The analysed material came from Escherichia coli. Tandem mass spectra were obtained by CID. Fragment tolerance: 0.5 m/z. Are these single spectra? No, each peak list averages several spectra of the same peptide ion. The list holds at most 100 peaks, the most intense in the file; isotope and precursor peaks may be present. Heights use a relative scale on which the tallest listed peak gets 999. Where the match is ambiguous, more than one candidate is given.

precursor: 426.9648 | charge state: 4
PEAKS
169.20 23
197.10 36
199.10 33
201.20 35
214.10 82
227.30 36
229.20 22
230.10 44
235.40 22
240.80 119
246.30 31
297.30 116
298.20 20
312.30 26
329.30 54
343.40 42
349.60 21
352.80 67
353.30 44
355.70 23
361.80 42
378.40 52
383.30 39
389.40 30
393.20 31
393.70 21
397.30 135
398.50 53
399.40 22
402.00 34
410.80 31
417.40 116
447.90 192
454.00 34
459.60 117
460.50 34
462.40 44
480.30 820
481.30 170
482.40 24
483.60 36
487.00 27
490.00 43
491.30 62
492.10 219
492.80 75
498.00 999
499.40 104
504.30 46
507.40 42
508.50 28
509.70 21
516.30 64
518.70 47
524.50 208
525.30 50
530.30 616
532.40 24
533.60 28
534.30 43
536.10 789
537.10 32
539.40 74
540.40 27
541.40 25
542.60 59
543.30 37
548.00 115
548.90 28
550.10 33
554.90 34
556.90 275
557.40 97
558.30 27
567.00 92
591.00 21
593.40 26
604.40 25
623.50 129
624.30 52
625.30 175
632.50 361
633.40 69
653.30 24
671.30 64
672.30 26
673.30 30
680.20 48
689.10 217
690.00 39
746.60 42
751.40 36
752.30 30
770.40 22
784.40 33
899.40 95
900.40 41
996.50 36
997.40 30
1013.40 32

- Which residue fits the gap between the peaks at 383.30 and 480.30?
  The spacing of 97.00 matches proline (P), whose residue mass is 97.05.

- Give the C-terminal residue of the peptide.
  Lysine (K)

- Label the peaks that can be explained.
  246.30 (y2 +VK); 383.30 (y3 +H); 480.30 (y4 +P); 240.80 (y4^2+); 593.40 (y5 +I); 297.30 (y5^2+); 447.90 (y8^2+ +GDE); 567.00 (y10^2+ +HT); 632.50 (y11^2+ +M); 689.10 (y12^2+ +I); 459.60 (y12^3+); 536.10 (y14^3+ +ND); 214.10 (b2 +VN); 556.90 (b10^2+); 623.50 (y11-18^2+); 397.30 (b7-18^2+); 548.00 (b10-18^2+); 492.10 (b9^2+ or y13-18^3+); 498.00 (y13^3+ or y9^2+); 481.30 (y4 isotope)

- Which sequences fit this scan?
  VNDIMHTGDEIPHVK
Match confidence: very strong, 99%

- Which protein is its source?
  Arabinose 5-phosphate isomerase KdsD (kdsD, P45395), residues 206 to 220.